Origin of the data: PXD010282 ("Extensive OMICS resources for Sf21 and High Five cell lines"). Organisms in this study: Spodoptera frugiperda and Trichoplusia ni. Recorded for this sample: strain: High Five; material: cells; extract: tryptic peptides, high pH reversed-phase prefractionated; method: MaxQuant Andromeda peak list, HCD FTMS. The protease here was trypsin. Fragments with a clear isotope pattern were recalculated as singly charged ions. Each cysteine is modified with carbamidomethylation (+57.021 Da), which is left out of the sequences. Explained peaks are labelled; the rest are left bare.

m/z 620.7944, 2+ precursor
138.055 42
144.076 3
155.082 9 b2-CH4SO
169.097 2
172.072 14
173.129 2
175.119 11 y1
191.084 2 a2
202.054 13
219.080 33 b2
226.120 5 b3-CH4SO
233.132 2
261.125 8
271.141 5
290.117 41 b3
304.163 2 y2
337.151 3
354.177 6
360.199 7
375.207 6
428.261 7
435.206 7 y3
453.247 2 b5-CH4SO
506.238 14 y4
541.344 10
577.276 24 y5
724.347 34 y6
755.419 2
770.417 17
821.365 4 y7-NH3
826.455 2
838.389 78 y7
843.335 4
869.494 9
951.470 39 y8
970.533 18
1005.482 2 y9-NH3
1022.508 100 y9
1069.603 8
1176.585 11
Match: AM(ox)ALNFAAMER (very strong, 99%)
Chemical formula: C52H85N15O16S2; Calculated mass: 1239.5740 Da; Explained intensity: 67%; Backbone bonds with an ion: 9 of 10; Source protein: Ankyrin-1-like isoform X1 (LOC113497879, A0A7E5VYS0); Protein positions: 1770-1780; Organism: Trichoplusia ni; Residues whose order the peaks leave open: A1-M2